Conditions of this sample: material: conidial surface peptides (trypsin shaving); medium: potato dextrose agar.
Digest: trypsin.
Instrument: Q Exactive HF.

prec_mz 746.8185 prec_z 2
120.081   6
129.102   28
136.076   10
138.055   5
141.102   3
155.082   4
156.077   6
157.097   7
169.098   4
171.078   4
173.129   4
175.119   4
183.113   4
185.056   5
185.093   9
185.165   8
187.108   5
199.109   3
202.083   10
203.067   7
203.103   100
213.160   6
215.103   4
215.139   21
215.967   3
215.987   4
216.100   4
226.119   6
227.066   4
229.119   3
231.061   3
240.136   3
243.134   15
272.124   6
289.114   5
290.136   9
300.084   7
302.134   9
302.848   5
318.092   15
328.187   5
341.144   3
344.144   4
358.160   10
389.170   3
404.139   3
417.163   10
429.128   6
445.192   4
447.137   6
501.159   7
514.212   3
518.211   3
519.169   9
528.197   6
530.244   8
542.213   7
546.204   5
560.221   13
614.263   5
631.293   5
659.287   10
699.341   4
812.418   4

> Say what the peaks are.
* 203.10 = y2 +PS
* 290.14 = y3 +S
* 243.13 = b2 +LE
* 358.16 = b3 +D
* 445.19 = b4 +S
* 560.22 = b5 +D
* 659.29 = b6 +V
* 185.09 = y2-H2O
* 272.12 = y3-H2O
* 542.21 = b5-H2O
* 215.14 = a2
* 631.29 = a6
* 289.11 = internal SNS
* 300.08 = internal DSD-H2O
* 302.13 = internal SDV
* 318.09 = internal DSD
* 328.19 = internal DVI
* 344.14 = internal IDD
* 404.14 = internal DSNS
* 417.16 = internal DSDV
* 447.14 = internal EDSD

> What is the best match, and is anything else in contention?
LEDSDVIDDSNSPS (0.99)